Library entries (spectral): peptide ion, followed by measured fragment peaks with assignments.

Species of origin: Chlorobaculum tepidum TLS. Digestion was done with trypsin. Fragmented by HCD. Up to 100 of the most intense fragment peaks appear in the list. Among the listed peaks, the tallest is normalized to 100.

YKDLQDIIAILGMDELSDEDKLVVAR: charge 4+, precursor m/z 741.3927
    [183.112,11] internal LS-H2O
    [185.056,6]
    [185.128,13] internal IA
    [185.165,7]
    [187.144,8]
    [195.813,5]
    [197.128,9]
    [199.107,9]
    [199.180,18] internal II-CO
    [201.123,10] internal LS
    [211.144,8]
    [214.118,6]
    [215.139,9] internal EL-CO
    [221.128,16]
    [227.176,13] internal II
    [229.118,10] internal DL
    [230.077,11]
    [230.792,6]
    [243.134,6] internal EL
    [244.092,7] internal QD
    [245.076,21] internal DE
    [246.155,15] y2
    [249.123,12]
    [284.197,7] internal ILG
    [298.213,9] internal IIA
    [299.062,13]
    [301.114,10]
    [304.096,13] internal GMD
    [328.200,6] y3-NH3
    [339.199,6]
    [343.161,16]
    [345.224,18] y3
    [360.897,7]
    [414.197,8]
    [415.034,9]
    [417.179,7] internal LGMD
    [443.196,10]
    [444.198,19]
    [444.291,21] y4
    [480.319,7]
    [511.291,6]
    [513.265,8]
    [527.284,7]
    [546.221,8]
    [557.286,22]
    [557.376,15] y5
    [566.302,15] y10++
    [583.342,8]
    [585.286,8]
    [618.095,7]
    [626.295,7]
    [636.302,6]
    [648.333,7] b5
    [660.364,11]
    [682.931,6]
    [685.471,25] y6
    [698.375,14]
    [702.416,6]
    [728.360,8]
    [744.878,20] y13++
    [745.383,24] y13++ isotope
    [763.360,23] b6
    [800.500,15] y7
    [810.399,20] y14++
    [823.425,10]
    [829.910,8] y15-H2O++
    [838.911,100] y15++
    [853.413,7]
    [876.444,28] b7
    [895.453,47] y16++
    [897.492,9]
    [929.535,19] y8
    [947.486,13]
    [989.527,17] b8
    [1002.324,7]
    [1002.469,11]
    [1044.567,23] y9
    [1060.567,48] b9
    [1131.598,60] y10
    [1173.648,15] b10
    [1244.685,22] y11
    [1373.721,8] y12
    [1488.755,14] y13
    [1492.691,10]
Chance of being right: 99%

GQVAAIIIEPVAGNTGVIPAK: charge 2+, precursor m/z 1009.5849
    [186.087,58] b2
    [193.997,12]
    [197.129,17]
    [211.323,13]
    [218.149,17] y2
    [219.148,25]
    [227.175,22]
    [242.150,36] internal VAA
    [247.108,14]
    [247.144,88]
    [254.150,15]
    [254.287,14]
    [256.165,33] internal AAI
    [257.124,15]
    [261.364,13]
    [265.117,69]
    [266.531,13]
    [268.166,20] internal PVA
    [285.155,59] b3
    [293.113,24]
    [298.211,20] internal AII
    [299.171,41] internal QVA
    [310.213,14] internal VIP
    [311.172,24]
    [315.203,95] y3
    [327.239,12]
    [328.162,20]
    [346.212,22]
    [353.181,28]
    [353.219,14]
    [355.234,19] internal VAAI
    [356.193,28] b4
    [369.249,27] internal AAII
    [370.207,16] internal QVAA
    [378.665,14]
    [382.208,29]
    [410.205,26] b5-NH3
    [424.255,23]
    [427.229,69] b5
    [428.288,37] y4
    [454.231,14]
    [483.220,17]
    [495.292,40]
    [512.316,22] a6
    [523.288,29] b6-NH3
    [540.315,61] b6
    [563.871,16]
    [579.286,14]
    [597.298,20]
    [653.400,31] b7
    [679.339,28]
    [696.366,45]
    [767.366,18]
    [804.786,16]
    [809.451,47]
    [822.415,19]
    [938.492,18]
    [1001.913,19]
    [1002.083,16]
    [1051.574,24]
    [1123.518,18]
    [1123.647,100] y12
    [1252.688,49] y13
    [1261.474,15]
    [1365.771,21] y14
    [1408.247,16]
    [1478.853,36] y15
Chance of being right: 99%

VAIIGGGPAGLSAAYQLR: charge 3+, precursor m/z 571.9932
    [183.112,6] internal LS-H2O
    [185.055,8]
    [185.128,4] internal AI
    [195.040,4]
    [199.180,14] internal II-CO
    [201.123,8] internal LS
    [207.112,5]
    [212.103,4] internal GGP
    [213.050,5]
    [213.160,4]
    [217.134,3]
    [226.118,8] internal GPA
    [227.175,5] internal II
    [228.134,6] internal IGG
    [230.078,4]
    [239.175,9]
    [240.134,8] internal GLS-H2O
    [242.151,4] internal QL
    [245.128,10]
    [258.145,4] internal GLS
    [261.127,4]
    [271.177,5] y2-NH3
    [283.141,3] internal GGPA
    [284.197,30] b3
    [285.154,4] internal IGGG
    [288.203,8] y2
    [296.197,4]
    [311.208,5]
    [333.203,9]
    [339.202,4] internal PAGL
    [340.161,12]
    [341.217,4] internal IIGG
    [353.218,6]
    [358.212,6]
    [360.196,13]
    [363.167,3] internal AYQ
    [368.721,3]
    [369.285,6] a4
    [371.229,4]
    [379.172,3]
    [388.188,3]
    [396.225,3]
    [397.184,7]
    [397.280,3] b4
    [399.233,4] y3-NH3
    [408.224,6]
    [416.261,15] y3
    [425.251,5]
    [431.266,4]
    [455.260,4]
    [459.262,5]
    [459.294,6]
    [465.246,4]
    [466.202,3]
    [471.295,3]
    [482.272,6]
    [492.258,7]
    [496.251,3]
    [510.266,7]
    [517.953,3]
    [540.351,4] a7
    [560.341,13]
    [562.301,3] y4-NH3
    [566.324,4]
    [568.346,14] b7
    [573.816,3] y11++
    [579.325,46] y4
    [595.356,4]
    [597.295,4]
    [623.351,7]
    [633.343,3]
    [650.362,64] y5
    [659.410,14]
    [670.817,6]
    [676.367,4]
    [680.368,6]
    [692.374,4]
    [721.399,47] y6
    [723.248,4]
    [736.436,3] b9
    [742.379,3]
    [772.493,8]
    [775.451,3] b10-H2O
    [789.445,4]
    [790.436,5]
    [793.456,17] b10
    [794.275,4]
    [808.431,100] y7
    [859.524,27]
    [906.541,3] b11
    [921.514,14] y8
    [960.523,4] y9-H2O
    [972.612,3]
    [978.537,33] y9
    [1002.513,3]
    [1002.622,4]
    [1029.630,12]
    [1049.576,11] y10
    [1146.633,4] y11
    [1317.683,5] y14
Chance of being right: 99%

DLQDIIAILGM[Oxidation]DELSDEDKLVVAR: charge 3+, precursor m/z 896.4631
    [183.113,12]
    [183.149,5]
    [185.092,5]
    [185.128,29] internal IA
    [193.097,12]
    [197.128,5]
    [199.180,9] internal II-CO
    [201.123,100] a2
    [205.064,6] internal GM[Oxidation]
    [213.087,5]
    [215.139,5] internal EL-CO
    [216.098,7] internal QD-CO
    [221.092,10]
    [226.082,9]
    [227.066,8] internal DE-H2O
    [227.175,11] internal II
    [228.134,6]
    [229.118,48] b2
    [233.129,5]
    [242.150,13] internal LQ
    [243.133,5] internal EL
    [244.093,74] internal QD
    [245.078,8] internal DE
    [246.144,7]
    [246.156,20] y2
    [258.108,5]
    [261.122,16]
    [298.213,23] internal IIA
    [300.156,8]
    [312.156,6]
    [320.091,12] internal GM[Oxidation]D
    [334.176,6]
    [339.166,14] b3-H2O
    [340.150,8] b3-NH3
    [342.202,18] internal DII
    [344.146,10]
    [345.224,30] y3
    [348.157,6]
    [357.177,50] b3
    [358.160,7] internal DEL
    [367.163,5]
    [408.192,12]
    [413.240,19] internal DIIA
    [421.207,5]
    [425.242,6]
    [433.172,7] internal LGM[Oxidation]D
    [444.293,27] y4
    [449.134,5] internal GM[Oxidation]DE
    [452.249,6]
    [455.178,10] b4-NH3
    [472.204,65] b4
    [495.225,8]
    [498.221,8]
    [526.326,6]
    [540.268,7]
    [541.300,5]
    [557.294,14] y10-H2O++
    [557.376,12] y5
    [562.216,6]
    [567.276,5] b5-H2O
    [585.288,20] b5
    [594.293,9]
    [611.305,7]
    [622.847,7] y11++
    [678.358,5] y12-H2O++
    [685.472,46] y6
    [687.368,5] y12++
    [738.343,5]
    [744.882,7] y13++
    [752.389,7] b7-NH3
    [769.407,8] b7
    [786.394,6] y14-CH4SO++
    [800.500,12] y7
    [814.911,25] y15-CH4SO++
    [818.395,8] y14++
    [846.909,23] y15++
    [871.453,21] y16-CH4SO++
    [903.451,17] y16++
    [927.992,13]
    [929.542,26] y8
    [963.514,6] y18-CH4SO++
    [995.508,8] y18++
    [1002.786,6]
    [1019.542,17]
    [1044.568,27] y9
    [1052.061,6] y19++
    [1113.595,8] y10-H2O
    [1131.600,90] y10
    [1227.674,5]
    [1244.686,39] y11
    [1299.577,6]
    [1373.728,24] y12
    [1488.750,30] y13
    [1571.791,9] y14-CH4SO
    [1610.786,5]
    [1628.816,37] y15-CH4SO
    [1692.807,15] y15
    [1707.114,5]
    [1741.898,14] y16-CH4SO
    [1805.902,5] y16
Chance of being right: 99%